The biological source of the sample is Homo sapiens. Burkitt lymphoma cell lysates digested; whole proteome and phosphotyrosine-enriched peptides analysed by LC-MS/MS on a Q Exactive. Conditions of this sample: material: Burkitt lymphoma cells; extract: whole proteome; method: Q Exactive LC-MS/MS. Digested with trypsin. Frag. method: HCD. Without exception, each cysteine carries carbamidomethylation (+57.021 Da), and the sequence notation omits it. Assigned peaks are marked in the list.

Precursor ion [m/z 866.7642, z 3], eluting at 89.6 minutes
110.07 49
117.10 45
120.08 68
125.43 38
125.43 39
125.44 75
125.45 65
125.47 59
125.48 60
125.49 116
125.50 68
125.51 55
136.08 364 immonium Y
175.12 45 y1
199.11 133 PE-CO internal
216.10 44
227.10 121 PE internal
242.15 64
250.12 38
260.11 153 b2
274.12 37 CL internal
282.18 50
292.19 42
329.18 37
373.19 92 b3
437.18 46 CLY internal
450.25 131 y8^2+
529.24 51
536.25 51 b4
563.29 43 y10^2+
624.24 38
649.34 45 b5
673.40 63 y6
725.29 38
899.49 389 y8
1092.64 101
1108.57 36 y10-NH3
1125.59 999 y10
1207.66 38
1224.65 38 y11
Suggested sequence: VCLYLTSCVNYVPEPENSALLR with an M+1 precursor 90%
Elemental formula: C114H181N29O36S2; Theoretical neutral mass: 2596.2665 Da; Intensity explained: 69%; Cleavages seen: 9 of 21; Protein: 26S proteasome non-ATPase regulatory subunit 2 (PSMD2, Q13200); Position in protein: 229-250; Organism: Homo sapiens